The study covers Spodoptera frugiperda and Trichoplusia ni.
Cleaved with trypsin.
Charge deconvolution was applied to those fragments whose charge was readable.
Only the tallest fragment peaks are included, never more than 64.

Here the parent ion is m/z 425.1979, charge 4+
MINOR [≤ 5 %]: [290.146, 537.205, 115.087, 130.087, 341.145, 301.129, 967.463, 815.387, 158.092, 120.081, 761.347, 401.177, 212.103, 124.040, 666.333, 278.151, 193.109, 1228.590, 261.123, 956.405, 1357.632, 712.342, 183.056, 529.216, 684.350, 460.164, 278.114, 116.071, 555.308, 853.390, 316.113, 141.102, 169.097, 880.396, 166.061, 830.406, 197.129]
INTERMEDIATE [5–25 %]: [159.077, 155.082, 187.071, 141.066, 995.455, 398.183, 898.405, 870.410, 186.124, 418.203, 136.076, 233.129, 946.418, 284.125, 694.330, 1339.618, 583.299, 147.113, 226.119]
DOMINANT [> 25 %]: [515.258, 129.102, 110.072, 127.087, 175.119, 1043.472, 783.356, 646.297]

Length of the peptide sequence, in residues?
The peptide has 15 residues.

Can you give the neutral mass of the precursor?
Subtract 1.00728 from the m/z and multiply the result by 4: 1696.762 Da.

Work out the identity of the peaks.
imm. H 110.072, a2 127.087, imm. Y 136.076, b2 155.082, y1-17 158.092, GE-28 internal 159.077, y1 175.119, GK internal 186.124, GE internal 187.071, b3 212.103, PQ internal 226.119, PY-28 internal 233.129, PY internal 261.123, PGE internal 284.125, y2 290.146, YH internal 301.129, GEE internal 316.113, b4 341.145, PYH internal 398.183, y3-17 401.177, y3 418.203, y4 515.258, y5 646.297, y6 783.356, y7 946.418, y8 1043.472, y10 1228.590, y11-18 1339.618, y11 1357.632

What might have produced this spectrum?
* GPGEEGKPYHMPQDR	99%

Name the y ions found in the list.
y1, y2, y3, y4, y5, y6, y7, y8, y10 and y11.

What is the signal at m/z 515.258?
The m/z 515.258 peak is y4, meaning the last 4 residues (PQDR), charge 1+.